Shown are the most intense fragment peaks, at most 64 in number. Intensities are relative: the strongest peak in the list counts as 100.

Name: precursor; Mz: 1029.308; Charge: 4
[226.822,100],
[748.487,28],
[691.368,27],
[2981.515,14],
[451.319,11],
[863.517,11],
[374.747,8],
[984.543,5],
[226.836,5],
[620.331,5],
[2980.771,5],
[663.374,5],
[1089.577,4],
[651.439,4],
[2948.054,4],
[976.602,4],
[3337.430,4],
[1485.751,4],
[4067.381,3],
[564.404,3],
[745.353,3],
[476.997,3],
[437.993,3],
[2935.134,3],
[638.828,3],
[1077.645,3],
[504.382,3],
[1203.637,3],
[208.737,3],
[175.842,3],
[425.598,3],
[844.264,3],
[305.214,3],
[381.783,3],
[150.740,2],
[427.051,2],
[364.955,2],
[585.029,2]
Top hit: [+304.2071]-GSGNAPPVSGNQGETSK[+304.2071]VELYIDQTIDPSIK[+304.2071]
Estimated probability: 90%
Lower-ranked matches: nothing close
PTMs: a TMTpro tag on the N-terminus, a TMTpro tag on K17 and a TMTpro tag on K31 | Elemental formula: C161[13C]21H296N40[15N]6O60 | Monoisotopic mass: 4113.2052 Da | Explained intensity: 39% | From protein: FecR protein domain-containing protein (Bd3031, Q6MIW4) | Observed mass: 4113.203 Da | Order not fixed by the main ion series: G1-G3, P6-V8, S9-Q24
Fragment ions:
[226.822,100] [n/a],
[748.487,28] [y4],
[691.368,27] [b5],
[2981.515,14] [n/a],
[451.319,11] [y1],
[863.517,11] [y5],
[374.747,8] [y4^2],
[984.543,5] [b8],
[226.836,5] [n/a],
[620.331,5] [b4],
[2980.771,5] [n/a],
[663.374,5] [a5],
[1089.577,4] [n/a],
[651.439,4] [y3],
[2948.054,4] [n/a],
[976.602,4] [y6],
[3337.430,4] [n/a],
[1485.751,4] [n/a],
[4067.381,3] [n/a],
[564.404,3] [y2],
[745.353,3] [n/a],
[476.997,3] [n/a],
[437.993,3] [n/a],
[2935.134,3] [n/a],
[638.828,3] [n/a],
[1077.645,3] [y7],
[504.382,3] [n/a],
[1203.637,3] [y28^3],
[208.737,3] [n/a],
[175.842,3] [n/a],
[425.598,3] [n/a],
[844.264,3] [n/a],
[305.214,3] [intact tag],
[381.783,3] [n/a],
[150.740,2] [n/a],
[427.051,2] [n/a],
[364.955,2] [n/a],
[585.029,2] [n/a]

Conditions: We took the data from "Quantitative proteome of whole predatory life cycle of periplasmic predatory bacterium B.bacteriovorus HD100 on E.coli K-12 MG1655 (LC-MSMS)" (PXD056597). Organism(s): Bdellovibrio bacteriovorus HD100. The sample: strain: HD100 and K-12 MG1655; material: cell pellet; genotype: wild type; medium: Ca/HEPES buffer. Protease for the digest: trypsin. What were the spectra measured on? Orbitrap Fusion Lumos.